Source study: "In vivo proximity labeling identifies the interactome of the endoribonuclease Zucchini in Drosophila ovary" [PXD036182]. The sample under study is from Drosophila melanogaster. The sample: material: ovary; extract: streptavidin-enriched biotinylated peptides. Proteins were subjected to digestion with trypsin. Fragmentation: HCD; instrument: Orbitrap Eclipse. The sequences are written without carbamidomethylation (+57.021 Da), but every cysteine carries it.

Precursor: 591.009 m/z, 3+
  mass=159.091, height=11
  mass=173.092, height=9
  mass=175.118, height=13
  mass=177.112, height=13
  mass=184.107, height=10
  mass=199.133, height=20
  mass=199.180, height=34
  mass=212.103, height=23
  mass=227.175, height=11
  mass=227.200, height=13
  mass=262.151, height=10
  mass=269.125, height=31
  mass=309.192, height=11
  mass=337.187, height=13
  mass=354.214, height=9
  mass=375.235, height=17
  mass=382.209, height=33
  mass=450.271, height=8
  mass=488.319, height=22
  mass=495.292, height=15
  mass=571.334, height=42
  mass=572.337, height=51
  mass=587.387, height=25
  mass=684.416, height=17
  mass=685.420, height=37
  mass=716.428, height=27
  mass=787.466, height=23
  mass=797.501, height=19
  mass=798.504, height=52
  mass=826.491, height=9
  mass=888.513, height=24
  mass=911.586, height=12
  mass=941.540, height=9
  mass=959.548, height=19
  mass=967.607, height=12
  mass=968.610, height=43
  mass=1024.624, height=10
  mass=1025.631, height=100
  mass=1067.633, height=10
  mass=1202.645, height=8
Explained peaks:
mz,ion
175.12,y1
262.15,y2
375.24,y3
488.32,y4
587.39,y5
716.43,y6
787.47,y7
888.51,y8
959.55,y9
1202.65,y11
227.18,b2
941.54,y9-H2O
199.18,a2
159.09,Imm-W
Best match: LITAGLGWATAEVILSR
Estimated probability: 0.99
PTMs: none
Theoretical neutral mass: 1770.0040 Da
Explained intensity: 29%
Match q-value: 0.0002
Order not fixed by the main ion series: T3-L6, G7-W8